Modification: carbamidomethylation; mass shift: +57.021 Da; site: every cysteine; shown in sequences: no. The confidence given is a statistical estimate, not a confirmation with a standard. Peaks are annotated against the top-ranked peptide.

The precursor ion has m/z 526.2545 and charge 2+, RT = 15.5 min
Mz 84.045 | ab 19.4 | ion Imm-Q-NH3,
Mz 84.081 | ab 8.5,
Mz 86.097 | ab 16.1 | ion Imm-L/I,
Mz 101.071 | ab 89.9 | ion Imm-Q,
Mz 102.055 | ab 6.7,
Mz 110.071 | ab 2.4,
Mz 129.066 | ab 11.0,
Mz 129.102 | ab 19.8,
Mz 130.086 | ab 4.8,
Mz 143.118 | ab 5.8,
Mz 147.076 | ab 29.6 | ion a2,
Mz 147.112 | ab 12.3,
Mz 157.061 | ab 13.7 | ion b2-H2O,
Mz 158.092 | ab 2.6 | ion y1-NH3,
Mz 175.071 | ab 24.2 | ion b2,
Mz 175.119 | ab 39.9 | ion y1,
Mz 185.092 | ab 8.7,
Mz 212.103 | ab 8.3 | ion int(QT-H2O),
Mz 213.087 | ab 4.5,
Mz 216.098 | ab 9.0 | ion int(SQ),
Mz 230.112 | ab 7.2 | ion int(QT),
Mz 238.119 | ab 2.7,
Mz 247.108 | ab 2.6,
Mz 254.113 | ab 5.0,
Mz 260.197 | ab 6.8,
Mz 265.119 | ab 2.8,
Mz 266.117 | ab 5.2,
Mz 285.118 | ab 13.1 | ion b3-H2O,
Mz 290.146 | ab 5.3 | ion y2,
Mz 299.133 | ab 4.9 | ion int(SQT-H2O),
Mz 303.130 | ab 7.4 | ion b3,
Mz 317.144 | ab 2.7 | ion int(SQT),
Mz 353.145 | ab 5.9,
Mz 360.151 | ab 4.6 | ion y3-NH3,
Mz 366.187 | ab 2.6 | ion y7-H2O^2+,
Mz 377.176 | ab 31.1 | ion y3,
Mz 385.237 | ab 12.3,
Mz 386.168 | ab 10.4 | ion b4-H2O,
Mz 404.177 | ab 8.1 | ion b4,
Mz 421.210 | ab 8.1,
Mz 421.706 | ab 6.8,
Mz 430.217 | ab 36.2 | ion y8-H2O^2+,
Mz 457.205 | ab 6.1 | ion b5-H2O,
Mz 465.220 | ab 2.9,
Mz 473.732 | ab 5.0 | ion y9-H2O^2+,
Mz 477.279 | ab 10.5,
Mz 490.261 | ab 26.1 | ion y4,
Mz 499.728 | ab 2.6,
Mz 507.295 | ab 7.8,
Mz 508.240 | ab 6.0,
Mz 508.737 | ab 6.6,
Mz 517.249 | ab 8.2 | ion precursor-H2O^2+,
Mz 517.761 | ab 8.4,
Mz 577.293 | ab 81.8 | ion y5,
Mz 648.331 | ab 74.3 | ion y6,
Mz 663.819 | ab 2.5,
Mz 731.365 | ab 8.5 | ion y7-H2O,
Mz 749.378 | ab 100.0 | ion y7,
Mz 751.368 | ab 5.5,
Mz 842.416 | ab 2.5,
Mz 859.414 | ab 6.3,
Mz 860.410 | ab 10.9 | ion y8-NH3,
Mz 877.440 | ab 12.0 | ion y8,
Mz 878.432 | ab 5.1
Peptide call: SSQTASLSDR
Certainty: 99%
Lower-ranked matches: none
PTMs: none
Molecular formula: C40H70N14O19
Theoretical neutral mass: 1050.4942 Da
Explained intensity: 77%
Source protein: Tumor suppressor candidate 3 (A0A7M7LME2)
Protein positions: 28-37
Organism: Nasonia vitripennis
Residues whose order the peaks leave open: none

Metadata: The sample comes from Nasonia vitripennis. The peptides come from proteins digested with trypsin. Acquisition was done on Q Exactive HF.